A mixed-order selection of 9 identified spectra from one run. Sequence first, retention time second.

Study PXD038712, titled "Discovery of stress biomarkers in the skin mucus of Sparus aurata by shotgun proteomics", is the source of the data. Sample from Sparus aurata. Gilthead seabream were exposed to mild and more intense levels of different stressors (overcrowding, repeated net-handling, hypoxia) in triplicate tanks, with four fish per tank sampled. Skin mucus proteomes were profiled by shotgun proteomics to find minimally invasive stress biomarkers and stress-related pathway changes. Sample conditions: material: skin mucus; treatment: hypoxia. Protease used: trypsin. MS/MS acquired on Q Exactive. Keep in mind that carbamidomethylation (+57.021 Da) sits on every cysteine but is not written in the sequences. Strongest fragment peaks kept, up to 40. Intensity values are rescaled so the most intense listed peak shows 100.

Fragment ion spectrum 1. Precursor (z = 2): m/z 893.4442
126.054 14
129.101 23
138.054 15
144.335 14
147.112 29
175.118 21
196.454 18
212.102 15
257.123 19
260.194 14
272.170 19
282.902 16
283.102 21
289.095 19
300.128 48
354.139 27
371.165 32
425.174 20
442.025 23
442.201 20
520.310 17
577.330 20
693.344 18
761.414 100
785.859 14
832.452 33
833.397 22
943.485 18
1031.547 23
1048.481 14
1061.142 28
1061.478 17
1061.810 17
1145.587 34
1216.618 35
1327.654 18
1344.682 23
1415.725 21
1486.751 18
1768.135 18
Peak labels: 147.112 = y_1; 260.194 = y_2; 520.310 = y_4; 577.330 = y_5; 761.414 = y_7; 832.452 = y_8; 1031.547 = y_10; 1145.587 = y_11; 1216.618 = y_12; 1344.682 = y_13; 1415.725 = y_14; 1486.751 = y_15; 300.128 = b_3; 371.165 = b_4; 442.201 = b_5; 129.101 = y_1-H2O; 943.485 = y_9-NH3; 1327.654 = y_13-NH3; 283.102 = b_3-NH3; 354.139 = b_4-NH3; 425.174 = b_5-NH3; 257.123 = internal-GQA
Call: NGQAAQANAQAPSGPYIK
Confidence: 99%
RT (min): 39.4

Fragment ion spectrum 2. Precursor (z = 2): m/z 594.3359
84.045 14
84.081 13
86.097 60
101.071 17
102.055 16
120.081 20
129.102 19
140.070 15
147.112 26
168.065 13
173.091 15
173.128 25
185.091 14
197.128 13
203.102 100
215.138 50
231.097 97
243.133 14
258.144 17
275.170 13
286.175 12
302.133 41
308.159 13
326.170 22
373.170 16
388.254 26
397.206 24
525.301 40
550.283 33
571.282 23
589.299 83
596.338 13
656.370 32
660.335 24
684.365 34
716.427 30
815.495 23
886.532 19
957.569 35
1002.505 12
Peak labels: 147.112 = y_1; 275.170 = y_2; 388.254 = y_3; 716.427 = y_6; 815.495 = y_7; 886.532 = y_8; 957.569 = y_9; 231.097 = b_2; 302.133 = b_3; 373.170 = b_4; 129.102 = y_1-H2O; 258.144 = y_2-NH3; 203.102 = a_2; 197.128 = internal-TI-H2O; 215.138 = internal-TI; 84.045 = immonium E-H2O; 84.081 = immonium K-NH3; 86.097 = immonium L/I; 101.071 = immonium Q; 102.055 = immonium E
Call: TEAAVNTILQK
Confidence: 99%
RT (min): 52.4

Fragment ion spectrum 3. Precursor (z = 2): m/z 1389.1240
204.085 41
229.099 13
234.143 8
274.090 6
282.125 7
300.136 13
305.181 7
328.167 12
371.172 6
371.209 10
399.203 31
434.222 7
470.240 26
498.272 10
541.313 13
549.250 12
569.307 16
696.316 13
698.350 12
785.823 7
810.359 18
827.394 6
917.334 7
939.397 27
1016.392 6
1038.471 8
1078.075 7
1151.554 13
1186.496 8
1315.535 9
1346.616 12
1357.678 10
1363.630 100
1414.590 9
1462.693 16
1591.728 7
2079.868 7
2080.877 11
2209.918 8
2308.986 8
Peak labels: 234.143 = y_2; 305.181 = y_3; 434.222 = y_4; 549.250 = y_5; 696.316 = y_6; 810.359 = y_7; 939.397 = y_8; 1038.471 = y_9; 1151.554 = y_10; 1363.630 = y_12; 1462.693 = y_13; 1591.728 = y_14; 2079.868 = y_18; 300.136 = b_3; 399.203 = b_4; 470.240 = b_5; 569.307 = b_6; 698.350 = b_7; 827.394 = b_8; 1186.496 = b_11; 1315.535 = b_12; 1414.590 = b_13; 1346.616 = y_12-NH3; 282.125 = b_3-H2O; 371.209 = a_4; 541.313 = a_6; 229.099 = internal-PM; 328.167 = internal-PMV; 498.272 = internal-PMVAV; 2080.877 = y_18 isotope
Call: APMVAVEEEDDEVPDLVENFDEASK
Confidence: 99%
RT (min): 142.0

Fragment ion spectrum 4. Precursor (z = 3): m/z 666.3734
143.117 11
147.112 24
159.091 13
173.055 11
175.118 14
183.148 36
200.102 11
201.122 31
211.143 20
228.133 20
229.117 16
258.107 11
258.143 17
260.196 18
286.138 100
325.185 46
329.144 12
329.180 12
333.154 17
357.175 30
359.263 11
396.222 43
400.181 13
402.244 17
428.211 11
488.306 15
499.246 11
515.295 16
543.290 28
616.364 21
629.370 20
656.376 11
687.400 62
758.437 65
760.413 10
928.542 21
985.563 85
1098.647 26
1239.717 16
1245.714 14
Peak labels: 147.112 = y_1; 260.196 = y_2; 359.263 = y_3; 488.306 = y_4; 616.364 = y_5; 687.400 = y_6; 758.437 = y_7; 928.542 = y_9; 985.563 = y_10; 1098.647 = y_11; 1245.714 = y_12; 173.055 = b_2; 286.138 = b_3; 357.175 = b_4; 258.143 = a_3; 329.180 = a_4; 183.148 = internal-PI-CO; 200.102 = internal-AQ; 201.122 = internal-DL-CO; 211.143 = internal-PI; 228.133 = internal-IN; 229.117 = internal-DL; 258.107 = internal-QE; 325.185 = internal-PIN; 329.144 = internal-AQE; 333.154 = internal-NAF; 396.222 = internal-APIN; 400.181 = internal-AAQE; 428.211 = internal-AQEV; 543.290 = internal-PINAF; 656.376 = internal-PINAFI
Call: GDLAPINAFIGGLAAQEVIK
Confidence: 99%
RT (min): 146.8

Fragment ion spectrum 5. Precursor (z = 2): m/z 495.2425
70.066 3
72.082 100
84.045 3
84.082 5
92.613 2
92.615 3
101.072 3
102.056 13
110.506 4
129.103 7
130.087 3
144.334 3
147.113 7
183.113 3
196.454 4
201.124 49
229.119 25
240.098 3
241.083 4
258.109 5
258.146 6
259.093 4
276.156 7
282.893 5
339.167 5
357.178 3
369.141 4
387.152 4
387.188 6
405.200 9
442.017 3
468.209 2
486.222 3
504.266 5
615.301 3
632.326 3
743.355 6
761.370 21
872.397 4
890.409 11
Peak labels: 147.113 = y_1; 276.156 = y_2; 405.200 = y_3; 504.266 = y_4; 632.326 = y_5; 761.370 = y_6; 890.409 = y_7; 229.119 = b_2; 486.222 = b_4; 129.103 = y_1-H2O; 130.087 = y_1-NH3; 258.146 = y_2-H2O; 387.188 = y_3-H2O; 615.301 = y_5-NH3; 743.355 = y_6-H2O; 872.397 = y_7-H2O; 468.209 = b_4-H2O; 201.124 = a_2; 240.098 = internal-EQ-H2O; 241.083 = internal-EE-H2O; 258.109 = internal-EQ; 259.093 = internal-EE; 339.167 = internal-EQV-H2O; 357.178 = internal-EQV; 369.141 = internal-EEQ-H2O; 387.152 = internal-EEQ; 72.082 = immonium V; 84.045 = immonium E-H2O; 84.082 = immonium K-NH3; 101.072 = immonium Q; 102.056 = immonium E
Call: VEEQVEEK
Confidence: 99%
RT (min): 18.7

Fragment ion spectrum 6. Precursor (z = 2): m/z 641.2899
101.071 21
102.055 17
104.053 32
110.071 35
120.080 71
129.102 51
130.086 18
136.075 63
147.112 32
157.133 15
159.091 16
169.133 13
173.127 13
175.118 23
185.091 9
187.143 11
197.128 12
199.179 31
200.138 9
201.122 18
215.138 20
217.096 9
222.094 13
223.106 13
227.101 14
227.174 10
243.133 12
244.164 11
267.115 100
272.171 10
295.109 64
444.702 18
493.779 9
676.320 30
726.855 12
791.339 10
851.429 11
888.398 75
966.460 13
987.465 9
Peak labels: 175.118 = y_1; 272.171 = y_2; 676.320 = y_5; 791.339 = y_6; 888.398 = y_7; 444.702 = y_7++; 987.465 = y_8; 295.109 = b_2; 267.115 = a_2; 169.133 = internal-VP-CO; 197.128 = internal-VP; 104.053 = immonium M; 136.075 = immonium Y; 159.091 = immonium W
Call: MYVPDSMWPR
Confidence: 99%
RT (min): 106.7

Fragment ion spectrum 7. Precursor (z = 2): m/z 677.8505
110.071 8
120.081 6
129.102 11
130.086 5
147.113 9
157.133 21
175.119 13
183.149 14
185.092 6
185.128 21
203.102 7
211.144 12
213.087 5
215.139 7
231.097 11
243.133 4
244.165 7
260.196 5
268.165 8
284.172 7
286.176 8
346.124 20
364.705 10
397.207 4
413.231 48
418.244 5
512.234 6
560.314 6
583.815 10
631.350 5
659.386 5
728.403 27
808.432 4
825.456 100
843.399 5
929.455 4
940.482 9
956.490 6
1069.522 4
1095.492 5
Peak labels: 175.119 = y_1; 560.314 = y_5; 631.350 = y_6; 728.403 = y_7; 364.705 = y_7++; 825.456 = y_8; 413.231 = y_8++; 940.482 = y_9; 1069.522 = y_10; 185.128 = b_2; 286.176 = b_3; 808.432 = y_8-NH3; 268.165 = b_3-H2O; 397.207 = b_4-H2O; 512.234 = b_5-H2O; 157.133 = a_2; 185.092 = internal-DP-CO; 203.102 = internal-TE-CO; 213.087 = internal-DP; 215.139 = internal-LT; 231.097 = internal-TE; 346.124 = internal-TED
Call: ALTEDPPASLNAR
Confidence: 99%
RT (min): 48.5

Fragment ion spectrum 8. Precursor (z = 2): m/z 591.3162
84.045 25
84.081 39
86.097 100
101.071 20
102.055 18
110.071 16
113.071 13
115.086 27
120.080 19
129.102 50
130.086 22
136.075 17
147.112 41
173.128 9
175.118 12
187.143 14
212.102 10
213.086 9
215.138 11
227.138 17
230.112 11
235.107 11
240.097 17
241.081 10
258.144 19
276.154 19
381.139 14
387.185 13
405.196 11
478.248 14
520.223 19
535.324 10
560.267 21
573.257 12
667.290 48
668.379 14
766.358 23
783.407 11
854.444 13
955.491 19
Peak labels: 147.112 = y_1; 668.379 = y_5; 783.407 = y_6; 854.444 = y_7; 955.491 = y_8; 478.248 = y_8++; 227.138 = b_2; 129.102 = y_1-H2O; 130.086 = y_1-NH3; 84.081 = immonium K-NH3; 86.097 = immonium L/I; 110.071 = immonium H
Call: [+42.0106]-AITADHIRDK
Confidence: 99%
RT (min): 30.8

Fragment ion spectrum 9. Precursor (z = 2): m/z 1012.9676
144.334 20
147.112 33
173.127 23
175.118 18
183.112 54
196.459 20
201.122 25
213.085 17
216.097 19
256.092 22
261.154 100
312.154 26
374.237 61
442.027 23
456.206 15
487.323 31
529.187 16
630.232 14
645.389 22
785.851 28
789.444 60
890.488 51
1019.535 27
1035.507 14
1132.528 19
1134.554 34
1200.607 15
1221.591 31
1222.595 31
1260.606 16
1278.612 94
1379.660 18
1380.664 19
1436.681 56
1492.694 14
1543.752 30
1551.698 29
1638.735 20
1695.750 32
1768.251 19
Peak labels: 147.112 = y_1; 261.154 = y_2; 374.237 = y_3; 487.323 = y_4; 645.389 = y_6; 789.444 = y_8; 890.488 = y_9; 1019.535 = y_10; 1134.554 = y_11; 1221.591 = y_12; 1278.612 = y_13; 1379.660 = y_14; 1436.681 = y_15; 1551.698 = y_16; 1638.735 = y_17; 1695.750 = y_18; 201.122 = b_2; 1260.606 = y_13-H2O; 183.112 = b_2-H2O; 312.154 = b_3-H2O; 456.206 = b_5-H2O; 173.127 = a_2; 216.097 = internal-GTG; 1222.595 = y_12 isotope; 1380.664 = y_14 isotope
Call: VTEGSDGTGSDETGSGTLLNK
Confidence: 99%
RT (min): 42.9